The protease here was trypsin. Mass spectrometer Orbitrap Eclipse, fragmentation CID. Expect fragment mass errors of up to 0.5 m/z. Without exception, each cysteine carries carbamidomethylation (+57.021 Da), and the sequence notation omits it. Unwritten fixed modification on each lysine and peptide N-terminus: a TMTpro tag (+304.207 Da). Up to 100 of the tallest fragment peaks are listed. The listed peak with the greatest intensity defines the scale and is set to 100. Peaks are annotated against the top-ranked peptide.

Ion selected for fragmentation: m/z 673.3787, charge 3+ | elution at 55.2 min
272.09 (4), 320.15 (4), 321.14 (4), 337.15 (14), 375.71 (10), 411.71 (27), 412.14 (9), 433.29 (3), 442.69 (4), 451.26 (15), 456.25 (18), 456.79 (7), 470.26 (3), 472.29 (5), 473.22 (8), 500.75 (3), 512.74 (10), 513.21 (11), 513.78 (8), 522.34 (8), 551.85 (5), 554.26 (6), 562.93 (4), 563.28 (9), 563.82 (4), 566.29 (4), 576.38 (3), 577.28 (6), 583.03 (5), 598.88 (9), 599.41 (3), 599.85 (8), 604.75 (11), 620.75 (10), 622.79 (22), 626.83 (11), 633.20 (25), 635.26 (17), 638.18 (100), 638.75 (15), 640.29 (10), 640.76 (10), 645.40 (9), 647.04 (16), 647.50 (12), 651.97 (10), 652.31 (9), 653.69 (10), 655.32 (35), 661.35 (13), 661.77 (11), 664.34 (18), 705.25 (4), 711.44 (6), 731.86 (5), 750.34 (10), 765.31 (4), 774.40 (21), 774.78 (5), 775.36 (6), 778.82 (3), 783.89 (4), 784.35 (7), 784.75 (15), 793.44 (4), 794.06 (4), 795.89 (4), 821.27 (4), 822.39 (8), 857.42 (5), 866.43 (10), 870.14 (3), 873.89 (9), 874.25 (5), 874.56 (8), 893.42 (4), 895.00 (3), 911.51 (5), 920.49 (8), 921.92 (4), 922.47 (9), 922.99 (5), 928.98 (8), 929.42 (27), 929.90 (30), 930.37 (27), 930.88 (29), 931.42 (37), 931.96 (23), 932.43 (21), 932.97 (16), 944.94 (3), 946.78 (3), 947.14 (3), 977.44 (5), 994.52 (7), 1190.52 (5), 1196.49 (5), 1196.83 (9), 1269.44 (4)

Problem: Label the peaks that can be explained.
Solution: 272.09 = y2; 411.71 = y7++; 433.29 = b1; 456.25 = b5++; 512.74 = b6++; 554.26 = y10++; 598.88 = b8++; 622.79 = y11++; 645.40 = b3; 774.40 = b4; 793.44 = y14++; 795.89 = b12++; 822.39 = y7; 873.89 = b13++; 911.51 = b5; 922.47 = b14++; 994.52 = y9; 1196.83 = b8

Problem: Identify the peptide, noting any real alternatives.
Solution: QLVEHIGDVTGHRPR
Confidence: confident

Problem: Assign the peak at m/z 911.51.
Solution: The ion b5 accounts for m/z 911.51: the first 5 residues (QLVEH), charge 1+.

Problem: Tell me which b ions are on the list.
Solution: b1, b3, b4, b5, b6, b8, b12, b13 and b14.

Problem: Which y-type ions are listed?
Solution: y2, y7, y9, y10, y11 and y14.